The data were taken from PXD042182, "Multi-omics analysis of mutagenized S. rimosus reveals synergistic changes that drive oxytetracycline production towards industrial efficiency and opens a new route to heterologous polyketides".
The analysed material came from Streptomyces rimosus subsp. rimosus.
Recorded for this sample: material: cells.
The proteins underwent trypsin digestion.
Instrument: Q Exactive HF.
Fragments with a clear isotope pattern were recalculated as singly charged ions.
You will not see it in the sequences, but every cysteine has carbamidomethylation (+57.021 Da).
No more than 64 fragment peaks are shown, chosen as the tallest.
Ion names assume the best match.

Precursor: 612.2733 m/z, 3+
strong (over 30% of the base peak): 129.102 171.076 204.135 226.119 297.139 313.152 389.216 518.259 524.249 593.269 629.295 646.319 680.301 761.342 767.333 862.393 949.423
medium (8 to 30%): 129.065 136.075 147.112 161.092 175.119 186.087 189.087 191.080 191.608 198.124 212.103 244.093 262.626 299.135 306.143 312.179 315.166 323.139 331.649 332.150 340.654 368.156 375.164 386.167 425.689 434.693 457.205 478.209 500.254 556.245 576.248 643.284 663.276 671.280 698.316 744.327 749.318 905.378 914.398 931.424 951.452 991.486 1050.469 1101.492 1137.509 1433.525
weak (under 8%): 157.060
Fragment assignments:
y1: 175.119
b2: 186.087
y16³⁺: 593.269
b7-H2O: 680.301
b7: 698.316
y10: 1137.509
Leading candidate: GQDPAQTVVCVM[Oxidation]DADGR
Confidence: weak